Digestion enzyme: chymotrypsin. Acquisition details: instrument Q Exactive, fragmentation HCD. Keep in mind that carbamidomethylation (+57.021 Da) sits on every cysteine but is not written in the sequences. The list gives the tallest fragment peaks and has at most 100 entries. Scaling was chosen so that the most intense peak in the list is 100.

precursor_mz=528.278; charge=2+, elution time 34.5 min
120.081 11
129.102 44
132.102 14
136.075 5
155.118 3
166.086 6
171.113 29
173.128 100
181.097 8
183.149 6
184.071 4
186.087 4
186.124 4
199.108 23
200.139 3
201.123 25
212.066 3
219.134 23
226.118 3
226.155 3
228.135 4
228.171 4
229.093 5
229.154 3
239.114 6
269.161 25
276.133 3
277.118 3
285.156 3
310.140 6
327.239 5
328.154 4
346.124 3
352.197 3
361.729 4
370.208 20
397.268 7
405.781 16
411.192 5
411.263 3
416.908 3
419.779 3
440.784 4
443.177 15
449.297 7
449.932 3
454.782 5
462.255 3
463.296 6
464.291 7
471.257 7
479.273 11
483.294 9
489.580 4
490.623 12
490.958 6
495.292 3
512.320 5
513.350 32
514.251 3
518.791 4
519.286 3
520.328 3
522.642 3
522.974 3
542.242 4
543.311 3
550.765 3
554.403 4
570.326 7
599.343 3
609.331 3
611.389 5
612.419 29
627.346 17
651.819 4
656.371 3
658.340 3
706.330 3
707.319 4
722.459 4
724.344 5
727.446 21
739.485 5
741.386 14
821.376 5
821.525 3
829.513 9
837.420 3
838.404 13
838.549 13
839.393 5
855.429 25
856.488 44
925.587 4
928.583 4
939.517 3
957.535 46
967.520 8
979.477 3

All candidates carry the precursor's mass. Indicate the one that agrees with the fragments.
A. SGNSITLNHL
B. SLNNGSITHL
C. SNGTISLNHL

B
Matched ions (b and y): 2 for A, 9 for B and 2 for C.

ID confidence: 0.99
Assigned peaks:
- a2+, 173.13
- y8+, 855.43
- y2+, 269.16
- b2+, 201.12
- y3+, 370.21
- y6+, 627.35
- y7+, 741.39
- y1+, 132.10
- y8-NH3+, 838.40
- y4+, 483.29
- y5+, 570.33
- y8-H2O+, 837.42
- y3-H2O+, 352.20
- y6-H2O+, 609.33
Likely interfering peptide: KVVKVANVSL, 2+, precursor 528.84. Ions: y2+ 219.13, b2+ 228.17, b3+ 327.24, b5+ 554.40, b7+ 739.49, y8+ 829.51, b8+ 838.55, b9+ 925.59, y9+ 928.58